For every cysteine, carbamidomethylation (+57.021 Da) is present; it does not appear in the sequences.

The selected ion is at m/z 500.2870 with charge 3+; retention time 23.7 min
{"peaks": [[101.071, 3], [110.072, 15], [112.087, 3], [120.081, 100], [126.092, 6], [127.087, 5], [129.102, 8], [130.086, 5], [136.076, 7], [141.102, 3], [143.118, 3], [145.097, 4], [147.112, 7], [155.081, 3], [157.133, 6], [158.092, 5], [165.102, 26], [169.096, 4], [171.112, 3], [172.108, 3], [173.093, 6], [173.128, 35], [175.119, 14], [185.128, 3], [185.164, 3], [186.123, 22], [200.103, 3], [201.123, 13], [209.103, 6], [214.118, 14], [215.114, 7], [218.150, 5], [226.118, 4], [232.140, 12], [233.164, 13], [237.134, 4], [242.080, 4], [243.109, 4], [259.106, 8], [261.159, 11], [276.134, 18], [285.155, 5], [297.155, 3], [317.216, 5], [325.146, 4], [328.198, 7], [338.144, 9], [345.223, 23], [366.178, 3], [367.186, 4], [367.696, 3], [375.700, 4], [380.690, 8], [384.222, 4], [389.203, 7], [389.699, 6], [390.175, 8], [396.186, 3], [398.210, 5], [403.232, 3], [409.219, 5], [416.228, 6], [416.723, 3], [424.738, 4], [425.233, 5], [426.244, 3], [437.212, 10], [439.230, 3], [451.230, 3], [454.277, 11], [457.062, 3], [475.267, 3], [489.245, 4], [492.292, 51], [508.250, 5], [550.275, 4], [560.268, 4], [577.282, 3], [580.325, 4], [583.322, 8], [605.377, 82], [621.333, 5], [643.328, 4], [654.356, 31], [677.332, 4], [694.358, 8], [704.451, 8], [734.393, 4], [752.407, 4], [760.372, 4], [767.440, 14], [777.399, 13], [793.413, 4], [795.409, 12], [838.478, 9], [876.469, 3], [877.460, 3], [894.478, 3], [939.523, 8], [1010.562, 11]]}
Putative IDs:
* SLAHK(carb)NTVLFLGR | high, 90%
Modified residues: carbamylation on K5
Calculated monoisotopic mass: 1497.8416 Da
Intensity explained: 57%
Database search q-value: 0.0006
Protein's organism: Streptomyces coelicolor
Neutral mass: 1497.839 Da
Residues the ladder does not order: S1-L2, A3-H4
Labelled peaks: immonium H 110.07, immonium R-17 112.09, immonium F 120.08, int. LG-28 143.12, int. LA-28 157.13, y(1)-17 158.09, int. LG 171.11, a(2) 173.13, y(1) 175.12, int. LA 185.13, b(2) 201.12, int. AH 209.10, y(2)-17 215.11, y(2) 232.14, int. LF-28 233.16, int. LF 261.16, y(3)-17 328.20, y(3) 345.22, b(7)-18(2+) 389.20, b(7)-17(2+) 389.70, b(7)(2+) 398.21, b(4) 409.22, b(8)-17(2+) 439.23, y(4)-17 475.27, y(4) 492.29, b(5) 580.33, y(5) 605.38, b(12)-17(2+) 654.36, b(6)-17 677.33, b(6) 694.36, y(6) 704.45, b(7)-18 777.40, b(7) 795.41, b(8)-18 876.47, b(8) 894.48

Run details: Source organism: Streptomyces coelicolor. Proteolysis was carried out with trypsin. Instrument used: Q Exactive HF-X. Fragmentation used: HCD.